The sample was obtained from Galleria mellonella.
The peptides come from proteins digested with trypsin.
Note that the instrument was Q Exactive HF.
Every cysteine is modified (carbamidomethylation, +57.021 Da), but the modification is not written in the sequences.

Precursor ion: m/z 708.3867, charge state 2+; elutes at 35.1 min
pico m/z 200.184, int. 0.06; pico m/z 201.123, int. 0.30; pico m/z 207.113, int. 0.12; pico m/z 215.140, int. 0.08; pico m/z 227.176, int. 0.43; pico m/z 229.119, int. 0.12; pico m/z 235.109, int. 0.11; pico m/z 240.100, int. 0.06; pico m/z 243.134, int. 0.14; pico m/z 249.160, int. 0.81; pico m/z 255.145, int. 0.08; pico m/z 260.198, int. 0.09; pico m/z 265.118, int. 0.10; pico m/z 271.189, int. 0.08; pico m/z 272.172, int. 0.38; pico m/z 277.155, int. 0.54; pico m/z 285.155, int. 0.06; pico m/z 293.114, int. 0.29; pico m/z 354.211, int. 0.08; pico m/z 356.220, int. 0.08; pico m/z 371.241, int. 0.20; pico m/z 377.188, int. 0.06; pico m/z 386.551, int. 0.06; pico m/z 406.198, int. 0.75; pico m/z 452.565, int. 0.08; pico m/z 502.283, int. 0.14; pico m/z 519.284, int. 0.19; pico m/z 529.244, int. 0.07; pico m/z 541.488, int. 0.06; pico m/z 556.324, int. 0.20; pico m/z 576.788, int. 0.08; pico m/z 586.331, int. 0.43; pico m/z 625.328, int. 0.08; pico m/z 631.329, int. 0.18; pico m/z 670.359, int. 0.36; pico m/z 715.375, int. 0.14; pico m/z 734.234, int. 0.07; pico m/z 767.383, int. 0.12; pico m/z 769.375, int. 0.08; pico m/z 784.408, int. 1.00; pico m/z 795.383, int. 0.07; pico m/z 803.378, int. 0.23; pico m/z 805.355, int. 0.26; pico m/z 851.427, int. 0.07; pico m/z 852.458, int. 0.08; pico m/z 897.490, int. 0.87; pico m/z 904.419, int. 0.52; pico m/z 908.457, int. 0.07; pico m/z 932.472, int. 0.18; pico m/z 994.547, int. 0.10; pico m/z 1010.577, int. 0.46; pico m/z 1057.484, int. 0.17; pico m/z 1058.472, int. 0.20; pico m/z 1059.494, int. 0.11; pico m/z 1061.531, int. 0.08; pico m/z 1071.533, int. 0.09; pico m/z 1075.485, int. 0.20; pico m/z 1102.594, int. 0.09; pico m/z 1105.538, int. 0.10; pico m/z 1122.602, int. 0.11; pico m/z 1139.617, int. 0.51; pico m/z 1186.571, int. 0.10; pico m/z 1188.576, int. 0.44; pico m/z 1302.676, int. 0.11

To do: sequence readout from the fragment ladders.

Precursor m/z 708.3867, charge 2+, neutral mass 1414.759 Da.

From a start of water plus a proton (19.018), the y ions read from the C-terminal end:
y2 272.172: +253.154 = a mass that would fit P + R
y3 371.241: +99.069 = V
y5 556.324: +185.083 = a mass that would fit A + N, or G + Q
y6 670.359: +114.035 = N
y7 784.408: +114.049 = N
y8 897.490: +113.082 = L/I
y9 1010.577: +113.087 = L/I
y10 1139.617: +129.040 = E
y11 1302.676: +163.059 = Y
What remains between the final y ion and the whole peptide (MH+)? 113.09 = L/I

b series | from N-terminus | start H+ (1.007):
b2 277.155: +276.148 = a mass that would fit L/I + Y
b3 406.198: +129.043 = E
b4 519.284: +113.086 = L/I

So far the sequence reads LYELLNN[185.083]V[253.154], with masses in place of the unread parts. Mass does not tell L from I, so L stands for either.

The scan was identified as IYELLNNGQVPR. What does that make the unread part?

Gap 185.083 -> GQ (185.080)
Gap 253.154 -> PR (253.154)
Peptide mass: 1414.757 Da (calculated).

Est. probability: 99%
Peaks accounted for:
| m/z | ion |
|---|---|
| 215.140 | internal EL-CO |
| 227.176 | internal LL |
| 243.134 | internal EL |
| 249.160 | a2 |
| 255.145 | y2-NH3 |
| 265.118 | internal YE-CO |
| 272.172 | y2 |
| 277.155 | b2 |
| 285.155 | internal GQV |
| 293.114 | internal YE |
| 354.211 | y3-NH3 |
| 356.220 | internal ELL |
| 371.241 | y3 |
| 406.198 | b3 |
| 519.284 | b4 |
| 556.324 | y5 |
| 670.359 | y6 |
| 767.383 | y7-NH3 |
| 784.408 | y7 |
| 897.490 | y8 |
| 1010.577 | y9 |
| 1122.602 | y10-NH3 |
| 1139.617 | y10 |
| 1302.676 | y11 |